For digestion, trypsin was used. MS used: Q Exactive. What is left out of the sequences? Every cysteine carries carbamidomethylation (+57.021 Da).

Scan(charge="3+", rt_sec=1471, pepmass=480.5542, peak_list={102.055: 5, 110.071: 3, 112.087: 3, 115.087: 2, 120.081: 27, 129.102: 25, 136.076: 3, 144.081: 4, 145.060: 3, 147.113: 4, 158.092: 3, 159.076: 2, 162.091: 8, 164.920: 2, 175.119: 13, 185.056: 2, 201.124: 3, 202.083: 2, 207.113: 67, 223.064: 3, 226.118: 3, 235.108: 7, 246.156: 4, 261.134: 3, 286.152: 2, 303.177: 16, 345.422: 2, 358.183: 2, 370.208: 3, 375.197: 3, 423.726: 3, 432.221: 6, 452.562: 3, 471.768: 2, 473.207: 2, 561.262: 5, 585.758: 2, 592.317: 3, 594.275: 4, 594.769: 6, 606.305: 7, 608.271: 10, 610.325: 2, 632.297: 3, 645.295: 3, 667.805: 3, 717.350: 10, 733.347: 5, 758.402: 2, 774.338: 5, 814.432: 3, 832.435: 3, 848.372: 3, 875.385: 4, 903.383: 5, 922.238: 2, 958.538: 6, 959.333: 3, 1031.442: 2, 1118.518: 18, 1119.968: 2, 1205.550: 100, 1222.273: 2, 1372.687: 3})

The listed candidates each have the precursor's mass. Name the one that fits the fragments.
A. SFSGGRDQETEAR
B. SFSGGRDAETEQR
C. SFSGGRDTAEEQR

Which one? C, SFSGGRDTAEEQR.

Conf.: confident, 99%
Assigned peaks:
m/z 102.055: Imm-E
m/z 112.087: Imm-R-NH3
m/z 120.081: Imm-F
m/z 145.060: internal SG
m/z 158.092: y(1)-NH3+
m/z 175.119: y(1)+
m/z 202.083: internal SGG
m/z 207.113: a(2)+
m/z 235.108: b(2)+
m/z 286.152: y(2)-NH3+
m/z 303.177: y(2)+
m/z 358.183: internal SGGR
m/z 432.221: y(3)+
m/z 561.262: y(4)+
m/z 594.275: y(11)-H2O++
m/z 594.769: y(11)-NH3++
m/z 632.297: y(5)+
m/z 667.805: y(12)-H2O++
m/z 733.347: y(6)+
m/z 848.372: y(7)+
m/z 1118.518: y(10)+
m/z 1205.550: y(11)+